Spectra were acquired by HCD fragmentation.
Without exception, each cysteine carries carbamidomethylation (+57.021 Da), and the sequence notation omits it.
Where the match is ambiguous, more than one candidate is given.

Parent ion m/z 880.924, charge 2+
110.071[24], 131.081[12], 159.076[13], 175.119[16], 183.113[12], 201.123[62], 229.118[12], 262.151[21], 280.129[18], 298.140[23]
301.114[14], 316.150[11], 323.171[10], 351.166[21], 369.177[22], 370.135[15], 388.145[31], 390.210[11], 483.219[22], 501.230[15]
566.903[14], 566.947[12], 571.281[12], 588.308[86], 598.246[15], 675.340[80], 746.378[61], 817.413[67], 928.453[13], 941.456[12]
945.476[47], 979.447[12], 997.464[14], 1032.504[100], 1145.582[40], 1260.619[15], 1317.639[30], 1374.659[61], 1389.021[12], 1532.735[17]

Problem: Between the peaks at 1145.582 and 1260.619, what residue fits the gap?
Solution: Peak-to-peak difference 115.037; matches aspartate (D), residue mass 115.027.

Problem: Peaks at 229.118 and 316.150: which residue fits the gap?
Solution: Here the gap is 87.032, a match for serine (S) with its residue mass of 87.032.

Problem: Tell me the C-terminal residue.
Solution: Arginine (R)

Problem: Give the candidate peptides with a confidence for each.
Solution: EVSAGGDLSQAASPTGASR (confident, 99%)

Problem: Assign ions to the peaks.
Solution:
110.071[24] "n/a", 131.081[12] "SA-CO internal", 159.076[13] "SA internal", 175.119[16] "y1", 183.113[12] "n/a", 201.123[62] "a2", 229.118[12] "b2", 262.151[21] "y2", 280.129[18] "n/a", 298.140[23] "b3-H2O"
301.114[14] "AGGD internal", 316.150[11] "b3", 323.171[10] "n/a", 351.166[21] "n/a", 369.177[22] "b4-H2O", 370.135[15] "n/a", 388.145[31] "n/a", 390.210[11] "y4", 483.219[22] "b6-H2O", 501.230[15] "b6"
566.903[14] "n/a", 566.947[12] "n/a", 571.281[12] "y6-NH3", 588.308[86] "y6", 598.246[15] "b7-H2O", 675.340[80] "y7", 746.378[61] "y8", 817.413[67] "y9", 928.453[13] "y10-NH3", 941.456[12] "n/a"
945.476[47] "y10", 979.447[12] "n/a", 997.464[14] "b11-H2O", 1032.504[100] "y11", 1145.582[40] "y12", 1260.619[15] "y13", 1317.639[30] "y14", 1374.659[61] "y15", 1389.021[12] "n/a", 1532.735[17] "y17"

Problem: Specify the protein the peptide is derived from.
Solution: Synemin (SYNM, O15061), residues 1151 to 1169.

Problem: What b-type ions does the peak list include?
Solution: b2, b3 and b6.